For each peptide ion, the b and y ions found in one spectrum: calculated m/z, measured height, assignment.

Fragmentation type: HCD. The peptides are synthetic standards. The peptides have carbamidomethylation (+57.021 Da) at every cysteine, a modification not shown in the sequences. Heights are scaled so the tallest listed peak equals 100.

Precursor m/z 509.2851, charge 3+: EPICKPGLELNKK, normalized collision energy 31
147.113 ... 32 y1
227.103 ... 13 b2
251.671 ... 4 y4^2
275.208 ... 5 y2
389.251 ... 7 y3
448.239 ... 3 b8^2
449.771 ... 21 y8^2
502.335 ... 17 y4
513.819 ... 32 y9^2
569.302 ... 4 b10^2
593.834 ... 100 y10^2
626.324 ... 5 b11^2
631.377 ... 16 y5
650.376 ... 52 y11^2
801.483 ... 8 y7
898.536 ... 63 y8

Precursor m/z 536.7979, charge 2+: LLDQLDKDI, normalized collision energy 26
132.102 ... 19 y1
227.175 ... 34 b2
247.129 ... 5 y2
342.202 ... 11 b3
366.200 ... 6 y6^2
375.224 ... 7 y3
470.261 ... 8 b4
471.251 ... 11 b8^2
480.256 ... 6 y8^2
490.251 ... 17 y4
603.335 ... 14 y5
731.393 ... 11 y6
826.467 ... 6 b7
846.420 ... 100 y7
941.494 ... 39 b8
959.504 ... 14 y8

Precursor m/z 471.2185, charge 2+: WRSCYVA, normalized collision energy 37
189.123 ... 17 y2
295.629 ... 4 b4^2
343.188 ... 16 b2
430.220 ... 14 b3
590.250 ... 100 b4
753.314 ... 49 b5

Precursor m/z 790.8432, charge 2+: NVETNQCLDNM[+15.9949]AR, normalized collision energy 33
175.119 ... 18 y1
214.119 ... 100 b2
246.156 ... 18 y2
343.161 ... 46 b3
393.191 ... 12 y3
444.209 ... 10 b4
448.192 ... 1 y7^2
507.234 ... 41 y4
512.221 ... 3 y8^2
558.252 ... 26 b5
569.242 ... 3 y9^2
619.766 ... 2 y10^2
622.261 ... 56 y5
684.288 ... 2 y11^2
686.310 ... 5 b6
735.345 ... 42 y6
846.341 ... 1 b7
895.376 ... 61 y7
959.425 ... 21 b8
1023.435 ... 26 y8
1137.478 ... 29 y9
1238.525 ... 39 y10
1367.568 ... 31 y11

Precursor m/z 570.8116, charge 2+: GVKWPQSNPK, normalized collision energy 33
147.113 ... 54 y1
157.097 ... 10 b2
244.166 ... 100 y2
285.192 ... 12 b3
335.680 ... 12 y6^2
358.208 ... 37 y3
445.241 ... 74 y4
471.271 ... 82 b4
573.299 ... 26 y5

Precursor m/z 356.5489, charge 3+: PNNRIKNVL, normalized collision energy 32
132.102 ... 100 y1
212.103 ... 31 b2
231.170 ... 17 y2
241.627 ... 21 b4^2
326.146 ... 5 b3
362.217 ... 61 b6^2
419.238 ... 73 b7^2
468.772 ... 10 b8^2
482.247 ... 53 b4
485.793 ... 8 y8^2
595.331 ... 23 b5
723.426 ... 72 b6
837.469 ... 31 b7

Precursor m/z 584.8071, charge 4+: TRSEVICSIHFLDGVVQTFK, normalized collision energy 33
147.113 ... 33 y1
237.619 ... 3 b4^2
262.147 ... 3 y4^2
294.181 ... 20 y2
311.682 ... 8 y5^2
345.188 ... 4 b3
395.229 ... 22 y3
474.231 ... 47 b4
523.287 ... 37 y4
573.299 ... 100 b5
592.298 ... 52 b10^2
622.356 ... 74 y5
645.846 ... 13 y11^2
665.832 ... 33 b11^2
686.383 ... 30 b6
721.424 ... 4 y6
722.374 ... 16 b12^2
745.904 ... 8 y13^2
778.446 ... 15 y7
779.888 ... 25 b13^2
808.398 ... 58 b14^2
825.919 ... 32 y14^2
857.933 ... 13 b15^2
882.461 ... 5 y15^2
893.473 ... 12 y8
1006.557 ... 8 y9
1046.530 ... 16 b9
1153.625 ... 8 y10
1290.684 ... 3 y11

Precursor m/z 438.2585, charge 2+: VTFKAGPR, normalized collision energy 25
175.119 ... 2 y1
201.123 ... 26 b2
264.666 ... 7 y5^2
272.172 ... 2 y2
329.193 ... 24 y3
338.200 ... 67 y6^2
348.192 ... 1 b3
388.724 ... 100 y7^2
400.230 ... 69 y4
476.287 ... 3 b4
528.325 ... 41 y5
547.324 ... 7 b5
604.345 ... 1 b6
675.394 ... 69 y6
701.398 ... 1 b7
776.441 ... 15 y7

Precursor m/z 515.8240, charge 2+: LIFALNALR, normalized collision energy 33
175.119 ... 5 y1
227.175 ... 21 b2
288.203 ... 2 y2
293.687 ... 1 y5^2
359.240 ... 3 y3
374.244 ... 4 b3
402.740 ... 2 y7^2
445.281 ... 2 b4
459.282 ... 1 y8^2
473.283 ... 13 y4
558.365 ... 1 b5
586.367 ... 24 y5
657.404 ... 30 y6
743.445 ... 1 b7
804.473 ... 100 y7
917.557 ... 4 y8

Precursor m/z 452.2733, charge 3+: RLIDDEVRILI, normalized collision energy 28
132.102 ... 100 y1
245.186 ... 9 y2
270.192 ... 6 b2
383.277 ... 16 b3
498.303 ... 18 b4
499.275 ... 90 b8^2
514.371 ... 25 y4
555.817 ... 77 b9^2
612.359 ... 98 b10^2
613.330 ... 41 b5
613.440 ... 27 y5
742.373 ... 21 b6
742.482 ... 4 y6
857.509 ... 4 y7